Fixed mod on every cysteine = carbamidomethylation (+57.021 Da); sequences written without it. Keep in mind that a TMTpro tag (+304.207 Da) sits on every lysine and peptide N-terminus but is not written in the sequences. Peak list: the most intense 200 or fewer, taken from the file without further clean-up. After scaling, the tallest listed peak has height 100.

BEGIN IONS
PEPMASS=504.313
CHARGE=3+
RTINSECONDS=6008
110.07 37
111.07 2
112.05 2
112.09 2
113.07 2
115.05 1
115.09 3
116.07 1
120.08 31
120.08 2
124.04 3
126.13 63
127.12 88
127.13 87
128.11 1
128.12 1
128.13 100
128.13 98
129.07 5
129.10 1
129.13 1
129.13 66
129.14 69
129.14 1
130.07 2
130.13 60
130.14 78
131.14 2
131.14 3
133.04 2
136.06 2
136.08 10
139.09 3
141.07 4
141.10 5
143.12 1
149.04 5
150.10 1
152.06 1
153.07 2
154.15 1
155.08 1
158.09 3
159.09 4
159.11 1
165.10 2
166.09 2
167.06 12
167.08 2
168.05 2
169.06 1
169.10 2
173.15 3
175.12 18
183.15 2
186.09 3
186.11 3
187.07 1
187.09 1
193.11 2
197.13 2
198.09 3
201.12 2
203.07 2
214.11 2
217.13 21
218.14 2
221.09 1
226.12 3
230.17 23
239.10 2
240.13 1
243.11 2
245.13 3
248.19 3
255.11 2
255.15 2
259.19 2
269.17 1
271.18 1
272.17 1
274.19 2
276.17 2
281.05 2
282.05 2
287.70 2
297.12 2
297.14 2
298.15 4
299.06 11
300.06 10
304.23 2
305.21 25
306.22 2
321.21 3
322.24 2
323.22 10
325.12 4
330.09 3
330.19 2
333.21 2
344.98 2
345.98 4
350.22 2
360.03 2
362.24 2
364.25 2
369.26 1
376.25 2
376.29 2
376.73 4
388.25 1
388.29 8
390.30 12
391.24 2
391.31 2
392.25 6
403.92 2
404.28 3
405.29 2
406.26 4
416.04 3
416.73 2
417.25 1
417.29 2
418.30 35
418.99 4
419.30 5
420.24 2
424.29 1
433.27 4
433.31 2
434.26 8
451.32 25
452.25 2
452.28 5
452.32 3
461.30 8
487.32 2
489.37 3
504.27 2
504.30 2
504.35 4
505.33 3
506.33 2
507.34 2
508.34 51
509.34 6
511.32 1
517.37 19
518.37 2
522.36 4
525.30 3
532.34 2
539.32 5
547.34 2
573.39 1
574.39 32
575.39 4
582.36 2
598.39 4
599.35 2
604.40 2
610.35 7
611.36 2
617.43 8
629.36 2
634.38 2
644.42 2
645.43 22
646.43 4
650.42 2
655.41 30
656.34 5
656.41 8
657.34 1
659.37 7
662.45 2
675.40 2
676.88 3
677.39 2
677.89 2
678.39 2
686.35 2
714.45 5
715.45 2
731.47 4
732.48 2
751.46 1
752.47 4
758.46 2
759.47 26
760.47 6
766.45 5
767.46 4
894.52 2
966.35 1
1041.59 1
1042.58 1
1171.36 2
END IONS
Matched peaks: 451.32: y1 +K, 508.34: y2 +G, 655.41: y3 +F, 752.47: y4 +P, 376.73: y4++, 418.30: b1 +L, 517.37: b2 +V, 574.39: b3 +G, 645.43: b4 +A, 759.47: b5 +N, 433.31: y1-H2O, 390.30: a1, 489.37: a2, 617.43: a4, 731.47: a5, 129.07: int. GA, 158.09: int. AN-CO, 186.09: int. AN, 217.13: int. PF-CO, 243.11: int. GAN, 245.13: int. PF, 120.08: imm(F), 305.21: tag ion, 126.13: tag reporter, 127.12: tag reporter, 127.13: tag reporter, 128.12: tag reporter, 128.13: tag reporter, 128.13: tag reporter, 129.13: tag reporter, 129.13: tag reporter, 129.14: tag reporter, 129.14: tag reporter, 130.13: tag reporter, 130.14: tag reporter, 131.14: tag reporter, 131.14: tag reporter, 218.14: int. PF-CO isotope, 306.22: tag ion isotope, 391.31: a1 isotope, 419.30: b1 isotope, 452.32: y1 isotope, 509.34: y2 isotope, 518.37: b2 isotope, 575.39: b3 isotope, 646.43: b4 isotope, 656.41: y3 isotope, 732.48: a5 isotope, 760.47: b5 isotope
Top hit: LVGANPFGK
Certainty: confident
Mods: only the fixed ones
Molecular formula: C58[13C]14H117N13[15N]4O17
Bonds covered: 8 of 8
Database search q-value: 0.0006
Protein match: Procollagen galactosyltransferase 2 (COLGALT2, Q8IYK4)
Residues: 510-518
Organism: Homo sapiens
Measured neutral mass: 1509.917 Da
Residues the ladder does not order: none

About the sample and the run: Taxonomy: Homo sapiens. The proteins were cleaved with trypsin. Acquired on Orbitrap Exploris 480 with HCD.